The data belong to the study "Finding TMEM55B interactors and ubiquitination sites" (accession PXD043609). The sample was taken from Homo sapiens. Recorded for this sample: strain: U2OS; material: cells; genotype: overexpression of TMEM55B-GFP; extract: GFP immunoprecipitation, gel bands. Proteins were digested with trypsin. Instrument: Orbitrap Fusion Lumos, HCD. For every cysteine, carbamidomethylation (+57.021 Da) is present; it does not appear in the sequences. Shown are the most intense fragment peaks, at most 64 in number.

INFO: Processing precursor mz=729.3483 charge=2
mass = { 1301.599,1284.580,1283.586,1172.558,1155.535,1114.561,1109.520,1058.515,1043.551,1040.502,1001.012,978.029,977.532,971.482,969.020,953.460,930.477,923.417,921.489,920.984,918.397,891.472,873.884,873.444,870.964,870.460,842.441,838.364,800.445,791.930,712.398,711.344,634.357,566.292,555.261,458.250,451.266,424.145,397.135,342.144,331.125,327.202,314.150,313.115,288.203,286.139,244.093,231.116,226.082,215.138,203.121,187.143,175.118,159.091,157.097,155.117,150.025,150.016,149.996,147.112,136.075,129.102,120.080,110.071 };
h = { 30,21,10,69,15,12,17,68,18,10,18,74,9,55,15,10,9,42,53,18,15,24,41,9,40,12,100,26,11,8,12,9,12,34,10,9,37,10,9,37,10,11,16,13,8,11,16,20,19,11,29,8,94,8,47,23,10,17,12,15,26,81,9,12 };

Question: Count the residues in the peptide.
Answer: Length: 12 residues.

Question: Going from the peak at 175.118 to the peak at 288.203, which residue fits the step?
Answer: Observed difference: 113.085. Matching residue: leucine or isoleucine (L/I). Residue mass: 113.084.

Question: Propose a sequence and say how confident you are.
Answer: GVENSEIYDYLR
Confidence: 0.99

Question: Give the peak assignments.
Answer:
a2: 129.10
imm(Y): 136.08
b2: 157.10
y1: 175.12
int. EN-H2O: 226.08
int. EN: 244.09
b3: 286.14
y2: 288.20
int. ENS-H2O: 313.12
int. ENS: 331.13
y3: 451.27
y4: 566.29
y6: 842.44
y7: 971.48
y8-H2O: 1040.50
y8: 1058.52
y9-NH3: 1155.54
y9: 1172.56
b11: 1283.59
y10-NH3: 1284.58
y10: 1301.60

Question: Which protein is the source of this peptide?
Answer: Tyrosine-protein kinase receptor UFO (AXL, P30530), residues 752 to 763.

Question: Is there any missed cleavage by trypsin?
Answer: There are none.

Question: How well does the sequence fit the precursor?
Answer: Since the calculated m/z is 729.3490, the error works out to -0.9 ppm.